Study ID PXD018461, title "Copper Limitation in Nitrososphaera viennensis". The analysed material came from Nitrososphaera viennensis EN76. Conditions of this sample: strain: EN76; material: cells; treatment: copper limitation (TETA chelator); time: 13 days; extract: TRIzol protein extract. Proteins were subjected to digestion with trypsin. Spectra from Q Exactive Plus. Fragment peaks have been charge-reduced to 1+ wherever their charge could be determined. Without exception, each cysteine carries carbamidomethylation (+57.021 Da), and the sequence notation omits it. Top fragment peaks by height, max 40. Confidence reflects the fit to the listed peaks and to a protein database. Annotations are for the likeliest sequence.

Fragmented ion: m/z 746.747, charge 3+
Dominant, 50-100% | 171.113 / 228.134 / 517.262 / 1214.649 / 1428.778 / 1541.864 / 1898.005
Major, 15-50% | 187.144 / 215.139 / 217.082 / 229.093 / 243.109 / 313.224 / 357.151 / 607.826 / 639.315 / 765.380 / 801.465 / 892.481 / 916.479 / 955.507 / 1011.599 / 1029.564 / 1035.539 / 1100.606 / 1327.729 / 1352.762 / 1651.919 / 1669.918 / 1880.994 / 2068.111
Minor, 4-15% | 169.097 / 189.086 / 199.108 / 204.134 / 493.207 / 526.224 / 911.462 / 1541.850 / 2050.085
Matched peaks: {"916.479": "y8", "1029.564": "y9 +L", "1100.606": "y10 +A", "1214.649": "y11 +N", "607.826": "y11^2", "1327.729": "y12 +I", "1428.778": "y13 +T", "1541.864": "y14 +L", "1669.918": "y15 +Q", "892.481": "y16^2 +N", "1898.005": "y17 +N", "2068.111": "y19 +GI", "171.113": "b2 +AV", "228.134": "b3 +G", "1651.919": "y15-H2O", "1880.994": "y17-NH3", "2050.085": "y19-H2O", "187.144": "internal LT-CO", "215.139": "internal LT", "229.093": "internal NN", "243.109": "internal NQ", "357.151": "internal NNQ"}
Suggested sequence: AVGINNQLTINALDAARENLK
Match probability: 0.99
Matched intensity: 67%
Bonds covered: 12 of 20
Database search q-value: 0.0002
Source protein: Phasin domain-containing protein (NVIE_001320, A0A060HG24)